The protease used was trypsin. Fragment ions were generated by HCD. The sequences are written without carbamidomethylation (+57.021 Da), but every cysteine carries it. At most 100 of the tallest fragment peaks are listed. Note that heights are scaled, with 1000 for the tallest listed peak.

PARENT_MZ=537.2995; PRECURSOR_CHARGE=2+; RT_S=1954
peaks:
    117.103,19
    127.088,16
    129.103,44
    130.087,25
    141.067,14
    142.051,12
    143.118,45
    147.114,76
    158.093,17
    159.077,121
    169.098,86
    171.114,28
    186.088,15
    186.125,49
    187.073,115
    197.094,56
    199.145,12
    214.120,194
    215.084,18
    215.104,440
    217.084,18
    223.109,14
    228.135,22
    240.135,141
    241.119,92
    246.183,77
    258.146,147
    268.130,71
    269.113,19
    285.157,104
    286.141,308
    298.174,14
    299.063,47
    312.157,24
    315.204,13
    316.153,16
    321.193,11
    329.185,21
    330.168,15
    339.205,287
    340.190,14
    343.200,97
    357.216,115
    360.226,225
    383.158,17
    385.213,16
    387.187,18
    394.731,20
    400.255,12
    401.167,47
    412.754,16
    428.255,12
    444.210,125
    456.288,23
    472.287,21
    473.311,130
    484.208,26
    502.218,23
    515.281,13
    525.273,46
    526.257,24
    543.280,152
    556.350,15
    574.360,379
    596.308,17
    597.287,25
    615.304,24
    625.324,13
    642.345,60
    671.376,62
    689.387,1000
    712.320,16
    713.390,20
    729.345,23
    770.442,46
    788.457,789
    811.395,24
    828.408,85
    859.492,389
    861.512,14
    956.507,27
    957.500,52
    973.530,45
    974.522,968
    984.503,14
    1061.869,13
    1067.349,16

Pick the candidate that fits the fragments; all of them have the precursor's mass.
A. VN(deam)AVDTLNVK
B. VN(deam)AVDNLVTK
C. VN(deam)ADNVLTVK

Answer: A, VN(deam)AVDTLNVK. Match counts for b and y ions: 14 for A, 10 for B and 10 for C.

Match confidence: 99%
Annotation: y1-18 (129.103); y1-17 (130.087); int(AV-28) (143.118); y1 (147.114); int(N(deam)A-28) (159.077); int(AV) (171.114); int(NV-28) (186.125); int(N(deam)A) (187.073); b2-18 (197.094); int(NV) (214.120); b2 (215.104); int(DT) (217.084); int(LN) (228.135); y2 (246.183); a3 (258.146); b3-18 (268.130); b3-17 (269.113); b3 (286.141); int(DTL-18) (312.157); int(VDT) (316.153); int(TLN) (329.185); int(DTL) (330.168); y3-17 (343.200); a4 (357.216); y3 (360.226); b4 (385.213); int(AVDT) (387.187); y7^2 (394.731); int(N(deam)AVD) (401.167); int(TLNV) (428.255); int(DTLN) (444.210); y4-17 (456.288); y4 (473.311); y5-18 (556.350); y5 (574.360); y6-18 (671.376); y6 (689.387); y7-18 (770.442); y7 (788.457); b8-17 (811.395); b8 (828.408); y8 (859.492); y9-18 (956.507); y9-17 (957.500); y9 (974.522)